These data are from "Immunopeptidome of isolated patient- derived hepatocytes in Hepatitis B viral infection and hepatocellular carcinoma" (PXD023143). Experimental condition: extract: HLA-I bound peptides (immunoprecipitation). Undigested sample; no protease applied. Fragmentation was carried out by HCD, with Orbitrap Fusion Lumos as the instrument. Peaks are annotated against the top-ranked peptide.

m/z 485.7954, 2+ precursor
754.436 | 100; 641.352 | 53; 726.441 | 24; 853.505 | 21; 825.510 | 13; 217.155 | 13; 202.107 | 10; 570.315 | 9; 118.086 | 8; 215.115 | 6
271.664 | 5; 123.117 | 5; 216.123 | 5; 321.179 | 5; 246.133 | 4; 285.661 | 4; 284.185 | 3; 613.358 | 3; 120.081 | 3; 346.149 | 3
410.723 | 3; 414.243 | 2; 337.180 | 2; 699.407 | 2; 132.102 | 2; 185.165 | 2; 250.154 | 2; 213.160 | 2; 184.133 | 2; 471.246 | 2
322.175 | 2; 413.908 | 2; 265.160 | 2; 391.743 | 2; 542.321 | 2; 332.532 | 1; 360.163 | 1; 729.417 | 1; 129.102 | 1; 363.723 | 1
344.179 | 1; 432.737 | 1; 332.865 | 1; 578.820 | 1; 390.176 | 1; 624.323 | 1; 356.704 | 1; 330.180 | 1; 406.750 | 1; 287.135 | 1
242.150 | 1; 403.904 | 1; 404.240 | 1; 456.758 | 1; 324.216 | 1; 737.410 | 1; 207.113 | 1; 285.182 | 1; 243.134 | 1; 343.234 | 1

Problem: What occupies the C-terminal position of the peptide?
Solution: Valine, written V.

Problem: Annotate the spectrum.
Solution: 118.086 (y1 +V); 217.155 (y2 +V); 471.246 (b3 +RQW); 570.315 (b4 +V); 285.661 (b4++); 641.352 (b5 +A); 321.179 (b5++); 754.436 (b6 +L); 853.505 (b7 +V); 624.323 (b5-NH3); 737.410 (b6-NH3); 542.321 (a4); 613.358 (a5); 726.441 (a6); 825.510 (a7); 185.165 (int(LV-CO)); 213.160 (int(LV))

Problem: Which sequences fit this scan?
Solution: {"RQWVALVV": "95%"}

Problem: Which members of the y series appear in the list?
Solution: y1 and y2.

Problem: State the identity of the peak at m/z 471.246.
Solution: The ion b3 gives the peak at m/z 471.246; it corresponds to the first 3 residues (RQW), charge 1+.

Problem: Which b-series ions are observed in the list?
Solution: b3, b4, b5, b6 and b7.